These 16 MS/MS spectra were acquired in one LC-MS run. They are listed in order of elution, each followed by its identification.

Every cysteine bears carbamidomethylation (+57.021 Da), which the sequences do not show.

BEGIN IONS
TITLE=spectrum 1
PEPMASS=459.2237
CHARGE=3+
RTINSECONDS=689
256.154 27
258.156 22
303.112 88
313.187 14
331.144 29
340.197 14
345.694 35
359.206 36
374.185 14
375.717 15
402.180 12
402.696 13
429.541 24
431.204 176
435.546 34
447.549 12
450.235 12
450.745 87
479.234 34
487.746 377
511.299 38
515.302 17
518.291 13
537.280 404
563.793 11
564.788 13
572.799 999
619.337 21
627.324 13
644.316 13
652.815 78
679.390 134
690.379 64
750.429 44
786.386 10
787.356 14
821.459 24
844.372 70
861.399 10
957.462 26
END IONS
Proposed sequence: ACAVIGCERPSR (near certain)
Chemical formula: C54H94N20O18S2
Precursor mass error: -0.3 ppm
Bond coverage: 8 of 11
What each peak is: {"y4++": 258.156, "b3": 303.112, "internal-CAV": 331.144, "y3": 359.206, "a4": 374.185, "b4": 402.180, "y6++": 402.696, "y7++": 431.204, "y11+++": 435.546, "y8-NH3++": 479.234, "y8++": 487.746, "y4": 515.302, "y9++": 537.280, "y10-H2O++": 563.793, "y10++": 572.799, "y5-NH3": 627.324, "y11++": 652.815, "y6-NH3": 787.356, "y7-NH3": 844.372, "y7": 861.399, "y8-NH3": 957.462}

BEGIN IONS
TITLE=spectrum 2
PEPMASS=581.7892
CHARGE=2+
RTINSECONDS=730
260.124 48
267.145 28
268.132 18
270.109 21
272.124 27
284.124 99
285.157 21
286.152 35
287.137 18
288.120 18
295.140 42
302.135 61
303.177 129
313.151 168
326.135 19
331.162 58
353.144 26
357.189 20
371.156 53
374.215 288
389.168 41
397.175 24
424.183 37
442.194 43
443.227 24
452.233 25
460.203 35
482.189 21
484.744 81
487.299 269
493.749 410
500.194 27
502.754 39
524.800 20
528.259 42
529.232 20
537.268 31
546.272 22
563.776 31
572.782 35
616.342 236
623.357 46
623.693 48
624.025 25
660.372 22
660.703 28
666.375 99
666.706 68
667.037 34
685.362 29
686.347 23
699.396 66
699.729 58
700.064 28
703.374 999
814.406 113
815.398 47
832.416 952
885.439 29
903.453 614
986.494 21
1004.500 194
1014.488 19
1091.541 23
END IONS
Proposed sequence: ASTAESELAQR (near certain)
Chemical formula: C46H79N15O20
Precursor mass error: +1.1 ppm
Bond coverage: 9 of 10
What each peak is: {"b3": 260.124, "internal-AES-H2O": 270.109, "internal-TAE-H2O": 284.124, "y2-NH3": 286.152, "internal-AES": 288.120, "internal-TAE": 302.135, "y2": 303.177, "b4-H2O": 313.151, "b4": 331.162, "y3-NH3": 357.189, "y3": 374.215, "internal-STAE": 389.168, "b5-H2O": 442.194, "y8-H2O++": 443.227, "y8++": 452.233, "b5": 460.203, "y4": 487.299, "y9-H2O++": 493.749, "y9++": 502.754, "y10-H2O++": 537.268, "y10++": 546.272, "prec-H2O++": 572.782, "y5": 616.342, "y6-H2O": 685.362, "y6-NH3": 686.347, "y6": 703.374, "y7-H2O": 814.406, "y7-NH3": 815.398, "y7": 832.416, "y8-H2O": 885.439, "y8": 903.453, "y9-H2O": 986.494, "y9": 1004.500, "y10": 1091.541}

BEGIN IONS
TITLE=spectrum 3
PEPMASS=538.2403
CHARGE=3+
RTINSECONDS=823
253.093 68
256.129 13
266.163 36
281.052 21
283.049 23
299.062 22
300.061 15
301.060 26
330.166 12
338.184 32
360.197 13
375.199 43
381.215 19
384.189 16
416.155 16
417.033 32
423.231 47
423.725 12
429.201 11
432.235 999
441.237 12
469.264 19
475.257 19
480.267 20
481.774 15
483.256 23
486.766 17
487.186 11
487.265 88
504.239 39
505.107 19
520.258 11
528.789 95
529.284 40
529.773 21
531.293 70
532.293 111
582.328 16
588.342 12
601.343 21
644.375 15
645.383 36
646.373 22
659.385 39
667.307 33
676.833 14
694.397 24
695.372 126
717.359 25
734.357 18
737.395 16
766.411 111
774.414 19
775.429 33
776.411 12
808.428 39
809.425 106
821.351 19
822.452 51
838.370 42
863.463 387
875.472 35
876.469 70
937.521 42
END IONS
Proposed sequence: SELSETQGNYEAER (very likely)
Chemical formula: C65H101N19O29
Precursor mass error: -1.4 ppm
Bond coverage: 5 of 13
What each peak is: {"b3": 330.166, "y3": 375.199, "y4": 504.239, "y5": 667.307, "y7-NH3": 821.351, "y7": 838.370}
Likely interfering peptide: GGVPASQVYAK (2+), giving y3 381.215, y6 695.372, y7 766.411, y8 863.463

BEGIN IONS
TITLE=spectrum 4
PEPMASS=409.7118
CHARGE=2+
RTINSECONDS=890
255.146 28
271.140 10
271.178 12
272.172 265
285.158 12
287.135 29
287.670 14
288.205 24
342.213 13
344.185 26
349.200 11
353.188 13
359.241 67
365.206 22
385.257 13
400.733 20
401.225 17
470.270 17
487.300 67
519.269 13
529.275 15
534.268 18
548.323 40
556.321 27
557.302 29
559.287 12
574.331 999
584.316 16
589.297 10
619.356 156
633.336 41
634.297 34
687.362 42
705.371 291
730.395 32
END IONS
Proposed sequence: GQVFDPR (very likely)
Chemical formula: C36H55N11O11
Precursor mass error: +1.0 ppm
Bond coverage: 3 of 6
What each peak is: {"y2-NH3": 255.146, "y2": 272.172, "b3": 285.158, "y4": 534.268, "y5": 633.336}

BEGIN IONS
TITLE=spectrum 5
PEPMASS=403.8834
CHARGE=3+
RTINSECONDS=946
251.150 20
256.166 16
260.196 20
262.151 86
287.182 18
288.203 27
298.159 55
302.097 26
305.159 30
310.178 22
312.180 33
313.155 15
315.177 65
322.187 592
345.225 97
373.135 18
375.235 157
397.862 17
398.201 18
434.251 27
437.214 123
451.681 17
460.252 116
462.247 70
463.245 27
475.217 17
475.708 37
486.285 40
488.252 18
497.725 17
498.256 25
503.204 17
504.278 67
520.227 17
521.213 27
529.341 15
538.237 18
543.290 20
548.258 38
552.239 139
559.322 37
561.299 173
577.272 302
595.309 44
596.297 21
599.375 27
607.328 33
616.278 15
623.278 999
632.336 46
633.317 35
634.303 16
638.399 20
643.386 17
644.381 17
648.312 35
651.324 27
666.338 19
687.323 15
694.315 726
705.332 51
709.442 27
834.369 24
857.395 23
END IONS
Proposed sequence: QNHASLVDGIR (very likely)
Chemical formula: C50H84N18O17
Precursor mass error: +1.8 ppm
Bond coverage: 5 of 10
What each peak is: {"y2": 288.203, "y3": 345.225, "y4": 460.252, "b5-H2O": 520.227, "b5-NH3": 521.213, "b5": 538.237, "y5": 559.322, "b6-H2O": 633.317, "b6": 651.324}
Likely interfering peptide: LAADDFR (2+), giving b3 256.166, y2 322.187, y3 437.214, y4 552.239, y5 623.278, y6 694.315

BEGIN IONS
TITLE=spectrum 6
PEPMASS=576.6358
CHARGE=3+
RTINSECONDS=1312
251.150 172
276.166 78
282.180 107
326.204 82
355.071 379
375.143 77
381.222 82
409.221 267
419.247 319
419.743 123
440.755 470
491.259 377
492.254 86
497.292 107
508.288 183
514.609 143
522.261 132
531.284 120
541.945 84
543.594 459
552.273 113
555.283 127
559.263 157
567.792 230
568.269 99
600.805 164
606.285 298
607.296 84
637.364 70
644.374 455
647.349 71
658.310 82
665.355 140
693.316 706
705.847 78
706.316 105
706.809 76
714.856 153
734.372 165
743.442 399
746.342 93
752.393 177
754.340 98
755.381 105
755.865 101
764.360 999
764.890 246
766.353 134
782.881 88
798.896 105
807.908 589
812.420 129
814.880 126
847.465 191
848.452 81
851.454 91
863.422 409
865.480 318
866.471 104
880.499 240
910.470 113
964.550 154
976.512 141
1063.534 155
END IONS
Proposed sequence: LSVLDHSIVASDSQTR (near certain)
Chemical formula: C72H122N22O27
Precursor mass error: +0.3 ppm
Bond coverage: 12 of 15
What each peak is: {"y2": 276.166, "b3-H2O": 282.180, "y4": 491.259, "y11++": 600.805, "y5": 606.285, "a6": 637.364, "b6-H2O": 647.349, "y12++": 658.310, "b6": 665.355, "y6": 693.316, "y13-H2O++": 705.847, "y13++": 714.856, "b7-H2O": 734.372, "y7-H2O": 746.342, "b7": 752.393, "y14-H2O++": 755.381, "y14-NH3++": 755.865, "y7": 764.360, "y15-H2O++": 798.896, "y15++": 807.908, "b8-H2O": 847.465, "y8": 863.422, "b8": 865.480, "b9": 964.550, "y9": 976.512, "y10": 1063.534}

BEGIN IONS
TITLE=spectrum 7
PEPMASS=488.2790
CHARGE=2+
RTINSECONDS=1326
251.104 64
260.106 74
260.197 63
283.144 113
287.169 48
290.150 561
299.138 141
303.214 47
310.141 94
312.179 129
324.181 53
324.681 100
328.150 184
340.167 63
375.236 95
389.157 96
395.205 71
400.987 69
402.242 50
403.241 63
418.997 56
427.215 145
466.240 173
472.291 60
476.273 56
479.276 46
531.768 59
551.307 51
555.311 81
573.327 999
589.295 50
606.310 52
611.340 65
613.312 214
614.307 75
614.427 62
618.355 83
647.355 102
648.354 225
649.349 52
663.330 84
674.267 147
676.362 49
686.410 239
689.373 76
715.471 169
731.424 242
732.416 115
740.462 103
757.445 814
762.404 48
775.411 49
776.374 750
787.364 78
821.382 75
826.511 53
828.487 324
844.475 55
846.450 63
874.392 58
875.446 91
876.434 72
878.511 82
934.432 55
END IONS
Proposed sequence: FAALPTEVK (near certain)
Chemical formula: C46H74N10O13
Precursor mass error: -0.2 ppm
Bond coverage: 5 of 8
What each peak is: {"y5++": 287.169, "b3": 290.150, "internal-PTE-H2O": 310.141, "internal-PTE": 328.150, "b4": 403.241, "y4": 476.273, "prec-H2O++": 479.276, "y5-H2O": 555.311, "y5": 573.327, "y6": 686.410, "y7": 757.445, "y8": 828.487}
Likely interfering peptide: VVYFAGYR (2+), giving y3 395.205, y4 466.240, y5 613.312, y6 776.374, y7 875.446

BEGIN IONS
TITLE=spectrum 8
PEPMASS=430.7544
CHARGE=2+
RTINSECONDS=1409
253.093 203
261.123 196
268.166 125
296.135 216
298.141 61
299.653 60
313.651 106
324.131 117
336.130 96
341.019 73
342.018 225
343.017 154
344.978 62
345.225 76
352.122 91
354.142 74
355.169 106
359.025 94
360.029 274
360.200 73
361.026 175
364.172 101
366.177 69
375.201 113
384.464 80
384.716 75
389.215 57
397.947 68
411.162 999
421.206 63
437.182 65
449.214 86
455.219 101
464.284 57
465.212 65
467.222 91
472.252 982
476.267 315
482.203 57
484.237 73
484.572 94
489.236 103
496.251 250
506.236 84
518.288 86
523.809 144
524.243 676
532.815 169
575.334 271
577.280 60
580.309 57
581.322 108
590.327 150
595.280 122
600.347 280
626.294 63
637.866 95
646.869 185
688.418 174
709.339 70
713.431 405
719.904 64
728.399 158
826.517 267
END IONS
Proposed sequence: ATLVMLGR (very likely)
Chemical formula: C37H69N11O10S
Precursor mass error: -0.8 ppm
Bond coverage: 4 of 7
What each peak is: {"b3-H2O": 268.166, "y3": 345.225, "y4": 476.267, "y5": 575.334, "y6": 688.418}
Likely interfering peptide: SHADLAPYIDHTLLKPEAR (5+), giving b3 296.135, y3 375.201, b4 411.162, y4 472.252, b5 524.243, b6 595.280, y5 600.347, y6 713.431, y7 826.517

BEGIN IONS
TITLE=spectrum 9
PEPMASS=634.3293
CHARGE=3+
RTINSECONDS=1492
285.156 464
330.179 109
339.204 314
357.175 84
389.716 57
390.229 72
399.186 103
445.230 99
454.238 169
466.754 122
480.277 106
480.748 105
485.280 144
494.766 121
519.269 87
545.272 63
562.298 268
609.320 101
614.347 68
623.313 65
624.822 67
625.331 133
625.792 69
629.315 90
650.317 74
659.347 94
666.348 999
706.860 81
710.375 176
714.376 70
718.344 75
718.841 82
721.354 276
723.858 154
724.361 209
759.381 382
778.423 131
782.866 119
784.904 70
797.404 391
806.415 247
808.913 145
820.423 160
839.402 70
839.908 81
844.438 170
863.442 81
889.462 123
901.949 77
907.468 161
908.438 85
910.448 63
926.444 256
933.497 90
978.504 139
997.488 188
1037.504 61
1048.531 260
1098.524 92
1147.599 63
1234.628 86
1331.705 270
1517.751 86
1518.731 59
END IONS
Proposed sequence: VNAVADPSVDLVAMEKDK (near certain)
Chemical formula: C81H137N21O29S
Precursor mass error: +2.6 ppm
Bond coverage: 14 of 17
What each peak is: {"b3": 285.156, "internal-AVAD": 357.175, "y3": 390.229, "internal-DPSV": 399.186, "y4": 519.269, "y5": 650.317, "y12++": 666.348, "y6": 721.354, "y13++": 723.858, "y13++ isotope": 724.361, "y14++": 759.381, "y15++": 808.913, "y7": 820.423, "y16++": 844.438, "y8": 933.497, "y9": 1048.531, "y10": 1147.599, "y11": 1234.628, "y12": 1331.705, "y14": 1517.751}
Likely interfering peptide: YRLEPFTAESTEAYVK (3+), giving y4 480.277, b4 562.298, y5 609.320, b5 659.347, y6 710.375, y7 797.404, b6 806.415, b7 907.468, y8 926.444, b8 978.504, y9 997.488, y10 1098.524

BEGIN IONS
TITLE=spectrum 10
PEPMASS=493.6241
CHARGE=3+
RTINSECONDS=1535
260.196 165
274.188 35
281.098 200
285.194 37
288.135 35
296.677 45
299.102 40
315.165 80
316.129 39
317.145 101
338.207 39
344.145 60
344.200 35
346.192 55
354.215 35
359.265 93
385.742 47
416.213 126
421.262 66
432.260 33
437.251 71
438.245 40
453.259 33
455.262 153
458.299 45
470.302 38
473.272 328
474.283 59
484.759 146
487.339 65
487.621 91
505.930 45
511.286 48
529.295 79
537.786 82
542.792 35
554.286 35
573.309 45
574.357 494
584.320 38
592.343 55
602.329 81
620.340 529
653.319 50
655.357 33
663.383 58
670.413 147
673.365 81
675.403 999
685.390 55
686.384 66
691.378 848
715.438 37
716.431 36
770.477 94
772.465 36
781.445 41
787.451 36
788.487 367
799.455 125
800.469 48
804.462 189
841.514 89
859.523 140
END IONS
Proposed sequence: KGVSTFALTSQVLK (near certain)
Chemical formula: C67H115N17O20
Precursor mass error: +0.0 ppm
Bond coverage: 8 of 13
What each peak is: {"y2": 260.196, "b3": 285.194, "internal-SQV": 315.165, "internal-TSQ": 317.145, "y6++": 338.207, "b7++": 346.192, "b4-H2O": 354.215, "y3": 359.265, "y7-H2O++": 385.742, "internal-TSQV": 416.213, "y8-H2O++": 421.262, "b9++": 453.259, "b5-H2O": 455.262, "y4-NH3": 470.302, "b5": 473.272, "prec-H2O+++": 487.621, "y5": 574.357, "a6": 592.343, "b6-H2O": 602.329, "b6": 620.340, "a7": 663.383, "b7-H2O": 673.365, "y6": 675.403, "b7": 691.378, "y7-H2O": 770.477, "y7": 788.487, "b8": 804.462, "y8-H2O": 841.514, "y8": 859.523}

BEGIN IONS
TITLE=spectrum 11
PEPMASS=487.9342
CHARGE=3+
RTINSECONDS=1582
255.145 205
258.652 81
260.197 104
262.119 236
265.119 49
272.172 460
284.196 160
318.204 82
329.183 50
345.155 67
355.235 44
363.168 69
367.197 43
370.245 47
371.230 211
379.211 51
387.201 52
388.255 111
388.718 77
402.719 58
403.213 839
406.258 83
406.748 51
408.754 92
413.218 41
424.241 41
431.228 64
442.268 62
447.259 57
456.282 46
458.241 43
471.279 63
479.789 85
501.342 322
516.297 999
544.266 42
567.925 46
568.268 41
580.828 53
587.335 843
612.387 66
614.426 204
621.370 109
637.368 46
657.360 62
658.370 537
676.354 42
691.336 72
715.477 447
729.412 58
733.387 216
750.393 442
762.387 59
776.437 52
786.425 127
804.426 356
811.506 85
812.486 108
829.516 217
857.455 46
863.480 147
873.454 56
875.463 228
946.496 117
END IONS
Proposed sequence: AKEIFSGAAALMPR (near certain)
Chemical formula: C65H108N18O18S
Precursor mass error: -0.1 ppm
Bond coverage: 10 of 13
What each peak is: {"y2-NH3": 255.145, "y4++": 258.652, "y2": 272.172, "b3": 329.183, "internal-FSGA": 363.168, "b7++": 367.197, "internal-KEI": 371.230, "b8++": 402.719, "y3": 403.213, "b4": 442.268, "y4": 516.297, "y5": 587.335, "y6": 658.370, "y7": 729.412, "b7": 733.387, "y8": 786.425, "b8": 804.426, "b9-H2O": 857.455, "y9": 873.454, "b9": 875.463, "b10": 946.496}

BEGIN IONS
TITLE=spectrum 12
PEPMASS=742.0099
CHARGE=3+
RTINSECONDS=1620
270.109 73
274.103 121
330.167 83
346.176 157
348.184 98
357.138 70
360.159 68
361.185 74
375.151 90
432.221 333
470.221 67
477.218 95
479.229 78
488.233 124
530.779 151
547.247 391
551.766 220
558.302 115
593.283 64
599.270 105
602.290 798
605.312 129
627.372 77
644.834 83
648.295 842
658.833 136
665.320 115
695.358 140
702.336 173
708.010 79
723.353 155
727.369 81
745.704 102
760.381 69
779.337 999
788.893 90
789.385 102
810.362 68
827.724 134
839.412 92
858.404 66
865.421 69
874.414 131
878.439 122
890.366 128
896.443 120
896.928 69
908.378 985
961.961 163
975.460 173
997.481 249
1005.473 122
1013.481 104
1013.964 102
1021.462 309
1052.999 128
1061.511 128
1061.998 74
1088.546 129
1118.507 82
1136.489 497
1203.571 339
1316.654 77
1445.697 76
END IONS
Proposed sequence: TPFMKPGDTIDIEMTDAEGR (near certain)
Chemical formula: C94H150N24O34S2
Precursor mass error: -4.9 ppm
Bond coverage: 14 of 19
What each peak is: {"internal-PGD": 270.109, "internal-DTI": 330.167, "b3": 346.176, "y3": 361.185, "y4": 432.221, "b4": 477.218, "b9-H2O++": 479.229, "b9++": 488.233, "y5": 547.247, "b11-H2O++": 593.283, "internal-PGDTID": 599.270, "b11++": 602.290, "b5": 605.312, "y6": 648.295, "b12++": 658.833, "b13++": 723.353, "y7": 779.337, "y15++": 810.362, "b8": 874.414, "y8-H2O": 890.366, "y8": 908.378, "b9": 975.460, "y9": 1021.462, "y19++": 1061.998, "b10": 1088.546, "y10": 1136.489, "b11": 1203.571, "b12": 1316.654, "b13": 1445.697}
Likely interfering peptide: SGETLDMLQAMNTGHDGSLTTLHANTPR (4+), giving b3 274.103, b4 375.151, y5 558.302, y6 695.358

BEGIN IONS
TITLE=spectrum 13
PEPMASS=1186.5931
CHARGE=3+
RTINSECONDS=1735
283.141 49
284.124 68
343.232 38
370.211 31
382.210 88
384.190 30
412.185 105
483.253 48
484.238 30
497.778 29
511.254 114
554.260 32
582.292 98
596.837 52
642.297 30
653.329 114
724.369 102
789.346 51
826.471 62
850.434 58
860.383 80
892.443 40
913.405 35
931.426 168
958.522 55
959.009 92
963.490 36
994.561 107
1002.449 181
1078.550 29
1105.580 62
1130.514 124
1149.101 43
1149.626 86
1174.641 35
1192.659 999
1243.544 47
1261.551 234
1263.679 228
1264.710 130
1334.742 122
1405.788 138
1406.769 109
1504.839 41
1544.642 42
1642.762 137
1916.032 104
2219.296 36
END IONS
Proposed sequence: MVQATEEAAAQMPNAVPDAGAVAAAPTPAPVATDPVK (very likely)
Chemical formula: C153H249N41O52S2
Precursor mass error: +0.9 ppm
Bond coverage: 15 of 36
What each peak is: {"internal-PNA": 283.141, "internal-PDA": 284.124, "y3": 343.232, "internal-PNAV": 382.210, "internal-PDAGA": 412.185, "internal-PVATD": 484.238, "y10++": 497.778, "internal-PDAGAV": 511.254, "y12++": 596.837, "b6-H2O": 642.297, "b7": 789.346, "y8": 826.471, "b8": 860.383, "b9-H2O": 913.405, "b9": 931.426, "y21++": 958.522, "y10": 994.561, "b10": 1002.449, "b11": 1130.514, "y25++": 1149.101, "y12-H2O": 1174.641, "y12": 1192.659, "b12-H2O": 1243.544, "b12": 1261.551, "y13": 1263.679, "y14": 1334.742, "y15": 1405.788, "y16": 1504.839, "b16": 1642.762, "y21": 1916.032}

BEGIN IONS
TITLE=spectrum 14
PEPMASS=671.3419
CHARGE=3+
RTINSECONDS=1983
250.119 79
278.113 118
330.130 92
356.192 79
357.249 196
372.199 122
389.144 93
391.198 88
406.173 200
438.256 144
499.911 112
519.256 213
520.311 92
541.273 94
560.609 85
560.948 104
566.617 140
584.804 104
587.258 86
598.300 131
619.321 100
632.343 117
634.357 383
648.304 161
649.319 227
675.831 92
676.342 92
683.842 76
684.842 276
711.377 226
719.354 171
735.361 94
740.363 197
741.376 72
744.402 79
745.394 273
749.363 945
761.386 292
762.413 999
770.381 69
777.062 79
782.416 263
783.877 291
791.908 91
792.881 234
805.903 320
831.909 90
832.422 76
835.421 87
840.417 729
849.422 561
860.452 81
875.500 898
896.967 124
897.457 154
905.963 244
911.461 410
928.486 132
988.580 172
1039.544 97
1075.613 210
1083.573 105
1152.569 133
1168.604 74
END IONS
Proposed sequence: LTELHAGPFDAVISDMAPK (very likely)
Chemical formula: C90H142N22O28S
Precursor mass error: -2.3 ppm
Bond coverage: 5 of 18
What each peak is: {"b10++": 541.273, "y6": 648.304, "y7": 761.386, "b16-H2O++": 840.417, "b16++": 849.422, "y8": 860.452, "b11": 1152.569}
Likely interfering peptide: TGGRPELAEKEEAEISILQNYLPK (4+), giving y3 357.249, b4 372.199, y4 520.311, y5 634.357, b7 711.377, y6 762.413, b8 782.416, y7 875.500, b9 911.461, y8 988.580, y9 1075.613, b11 1168.604

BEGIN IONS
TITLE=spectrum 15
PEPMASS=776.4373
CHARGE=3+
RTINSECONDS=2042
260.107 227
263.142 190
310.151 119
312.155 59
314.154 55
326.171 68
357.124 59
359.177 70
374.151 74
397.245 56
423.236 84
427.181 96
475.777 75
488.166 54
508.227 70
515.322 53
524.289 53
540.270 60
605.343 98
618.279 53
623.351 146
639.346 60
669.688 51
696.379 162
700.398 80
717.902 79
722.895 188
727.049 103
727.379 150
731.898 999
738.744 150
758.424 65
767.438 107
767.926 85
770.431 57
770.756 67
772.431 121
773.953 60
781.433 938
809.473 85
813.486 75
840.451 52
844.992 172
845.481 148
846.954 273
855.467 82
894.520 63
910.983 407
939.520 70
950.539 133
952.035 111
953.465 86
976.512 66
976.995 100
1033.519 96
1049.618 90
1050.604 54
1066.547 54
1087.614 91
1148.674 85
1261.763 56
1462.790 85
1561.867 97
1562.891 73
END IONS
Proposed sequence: LPDVDVAAGDIIVVHINAPATVK (near certain)
Chemical formula: C105H175N27O32
Precursor mass error: +0.2 ppm
Bond coverage: 15 of 22
What each peak is: {"b3": 326.171, "y9++": 475.777, "y5": 515.322, "b5": 540.270, "b6": 639.346, "y7": 700.398, "y22+++": 738.744, "prec-H2O+++": 770.431, "prec-NH3+++": 770.756, "y15++": 773.953, "y16++": 809.473, "y8": 813.486, "y17++": 844.992, "y18++": 894.520, "y9": 950.539, "y19++": 952.035, "b10": 953.465, "y10": 1049.618, "b11": 1066.547, "y11": 1148.674, "y12": 1261.763}

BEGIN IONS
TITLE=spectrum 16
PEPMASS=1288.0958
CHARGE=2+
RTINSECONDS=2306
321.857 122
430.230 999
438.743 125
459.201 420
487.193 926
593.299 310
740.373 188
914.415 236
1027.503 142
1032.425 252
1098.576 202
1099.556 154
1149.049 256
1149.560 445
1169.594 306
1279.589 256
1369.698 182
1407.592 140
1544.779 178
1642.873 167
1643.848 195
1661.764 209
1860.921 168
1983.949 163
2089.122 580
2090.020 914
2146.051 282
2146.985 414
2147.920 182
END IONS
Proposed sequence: YDAHPMSMVSSTVAALSSFYPDAK (very likely)
Chemical formula: C114H171N27O37S2
Precursor mass error: -0.0 ppm
Bond coverage: 11 of 23
What each peak is: {"y4": 430.230, "a4": 459.201, "b4": 487.193, "y5": 593.299, "y6": 740.373, "y8": 914.415, "y9": 1027.503, "b9": 1032.425, "y22++": 1149.049, "y22++ isotope": 1149.560, "y11": 1169.594, "prec-NH3++": 1279.589, "y13": 1369.698, "b16": 1661.764, "y18": 1860.921}

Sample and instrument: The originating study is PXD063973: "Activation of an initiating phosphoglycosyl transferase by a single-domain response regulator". Taxon: Myxococcus xanthus DK 1622. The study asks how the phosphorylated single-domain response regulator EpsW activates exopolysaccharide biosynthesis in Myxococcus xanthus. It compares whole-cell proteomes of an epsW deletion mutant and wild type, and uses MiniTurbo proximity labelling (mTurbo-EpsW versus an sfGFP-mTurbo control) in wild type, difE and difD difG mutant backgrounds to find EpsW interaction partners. Experimental condition: strain: DK1622 background; material: cells. Digested with trypsin. Measured on Orbitrap Exploris 480 (HCD).